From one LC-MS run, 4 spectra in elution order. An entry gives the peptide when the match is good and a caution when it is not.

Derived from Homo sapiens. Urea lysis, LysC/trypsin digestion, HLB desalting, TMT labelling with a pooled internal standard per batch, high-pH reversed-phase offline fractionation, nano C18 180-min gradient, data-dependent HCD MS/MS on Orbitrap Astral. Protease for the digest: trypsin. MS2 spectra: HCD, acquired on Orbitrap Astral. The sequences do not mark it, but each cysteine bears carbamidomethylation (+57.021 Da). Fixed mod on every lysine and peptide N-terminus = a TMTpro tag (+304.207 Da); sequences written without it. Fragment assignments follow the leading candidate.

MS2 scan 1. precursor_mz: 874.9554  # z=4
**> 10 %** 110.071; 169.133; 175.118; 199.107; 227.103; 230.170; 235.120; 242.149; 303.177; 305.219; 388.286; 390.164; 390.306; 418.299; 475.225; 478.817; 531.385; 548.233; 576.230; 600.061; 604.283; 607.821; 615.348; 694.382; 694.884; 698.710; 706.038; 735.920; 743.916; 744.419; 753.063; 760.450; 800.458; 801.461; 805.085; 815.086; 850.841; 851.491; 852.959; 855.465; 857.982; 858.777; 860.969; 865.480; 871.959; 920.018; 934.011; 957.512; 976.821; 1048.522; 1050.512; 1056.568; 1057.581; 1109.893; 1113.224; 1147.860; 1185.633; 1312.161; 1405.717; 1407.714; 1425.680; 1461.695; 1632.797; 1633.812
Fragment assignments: 110.071 imm(H) | 175.118 y1 | 303.177 y2 | 390.164 int(PEY) | 475.225 y4 | 576.230 int(PEYGE) | 615.348 b5^2 | 694.382 b7^2 | 694.884 b7^2 M+1 | 743.916 b8^2 | 800.458 b9^2 | 957.512 y8 | 1056.568 y9 | 1185.633 y10 | 1405.717 y12
Match: KFACNGTVIEHPEYGEVIQLQGDQR
Estimated confidence: 90%
Other contenders: nothing close

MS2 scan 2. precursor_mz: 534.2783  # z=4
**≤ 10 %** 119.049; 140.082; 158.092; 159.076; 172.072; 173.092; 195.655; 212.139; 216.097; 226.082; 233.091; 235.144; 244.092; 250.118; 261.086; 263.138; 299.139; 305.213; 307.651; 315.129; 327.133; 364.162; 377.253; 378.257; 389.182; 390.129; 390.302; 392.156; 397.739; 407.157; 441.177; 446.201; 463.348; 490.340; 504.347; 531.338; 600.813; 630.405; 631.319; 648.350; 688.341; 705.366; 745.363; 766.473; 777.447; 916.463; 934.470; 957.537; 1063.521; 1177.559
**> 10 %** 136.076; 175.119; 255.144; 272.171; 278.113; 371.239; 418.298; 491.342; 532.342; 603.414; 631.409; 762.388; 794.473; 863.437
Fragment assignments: 136.076 imm(Y) | 158.092 y1-NH3 | 159.076 int(TG) | 172.072 int(GN) | 173.092 int(AT) | 175.119 y1 | 216.097 int(TGG) | 226.082 int(NE-H2O) | 235.144 int(VY-CO) | 244.092 int(NE) | 250.118 int(YN-CO) | 255.144 y2-NH3 | 263.138 int(VY) | 272.171 y2 | 278.113 int(YN) | 299.139 int(YY-CO) | 305.213 cleaved tag | 315.129 int(NEA) | 327.133 int(YY) | 371.239 y3 | 390.302 a1 | 392.156 int(GGNY) | 407.157 int(YNE) | 418.298 b1 | 441.177 int(YYN) | 504.347 a2 | 532.342 b2 | 603.414 a3 | 631.319 y5-NH3 | 631.409 b3 | 648.350 y5 | 688.341 y6-NH3 | 705.366 y6 | 745.363 y7-NH3 | 762.388 y7 | 766.473 a4 | 777.447 b4-NH3 | 794.473 b4 | 863.437 y8 | 916.463 y9-H2O | 934.470 y9 | 957.537 b5 | 1063.521 y10 | 1177.559 y11
Match: INVYYNEATGGNYVPR
Estimated confidence: 99%
Other contenders: nothing close

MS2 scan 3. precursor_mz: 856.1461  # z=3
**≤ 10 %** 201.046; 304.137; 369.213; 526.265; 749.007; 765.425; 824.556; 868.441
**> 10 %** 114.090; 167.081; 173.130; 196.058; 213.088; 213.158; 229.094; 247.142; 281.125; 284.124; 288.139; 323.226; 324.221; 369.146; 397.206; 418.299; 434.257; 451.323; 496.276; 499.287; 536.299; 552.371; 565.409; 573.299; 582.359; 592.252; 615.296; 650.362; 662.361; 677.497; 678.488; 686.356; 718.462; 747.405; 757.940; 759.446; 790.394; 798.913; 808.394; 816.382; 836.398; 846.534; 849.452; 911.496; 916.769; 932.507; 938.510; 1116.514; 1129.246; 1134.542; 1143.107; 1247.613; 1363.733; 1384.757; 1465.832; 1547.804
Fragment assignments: 434.257 b1 | 451.323 y1 | 677.497 y3 | 824.556 y4 | 836.398 b5 | 1116.514 b8-H2O | 1134.542 b8 | 1247.613 b9
Match: EGDETPNSIPADIVFIIK
Estimated confidence: 80%
Other contenders: none of these - 20%

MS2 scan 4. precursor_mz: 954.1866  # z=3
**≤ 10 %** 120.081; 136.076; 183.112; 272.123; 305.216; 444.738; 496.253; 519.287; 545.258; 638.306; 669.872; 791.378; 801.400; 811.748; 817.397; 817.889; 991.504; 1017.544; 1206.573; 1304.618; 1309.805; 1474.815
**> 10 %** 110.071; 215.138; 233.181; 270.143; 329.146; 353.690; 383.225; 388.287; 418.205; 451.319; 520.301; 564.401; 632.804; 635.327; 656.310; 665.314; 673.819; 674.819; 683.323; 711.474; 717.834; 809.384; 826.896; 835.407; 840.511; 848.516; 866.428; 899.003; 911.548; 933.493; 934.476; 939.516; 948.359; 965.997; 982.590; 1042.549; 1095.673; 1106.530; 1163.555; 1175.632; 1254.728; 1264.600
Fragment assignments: 120.081 imm(F) | 215.138 int(TL) | 272.123 int(VGD) | 305.216 cleaved tag | 329.146 int(VGDG) | 451.319 y1 | 520.301 b2 | 564.401 y2 | 635.327 b3 | 711.474 y3 | 817.397 b5-H2O | 835.407 b5 | 840.511 y4 | 911.548 y5 | 934.476 b6 | 982.590 y6 | 991.504 b7 | 1095.673 y7 | 1106.530 b8 | 1163.555 b9 | 1264.600 b10 | 1309.805 y9
Match: SQDAEVGDGTTSVTLLAAEFLK
Estimated confidence: 99%
Other contenders: nothing close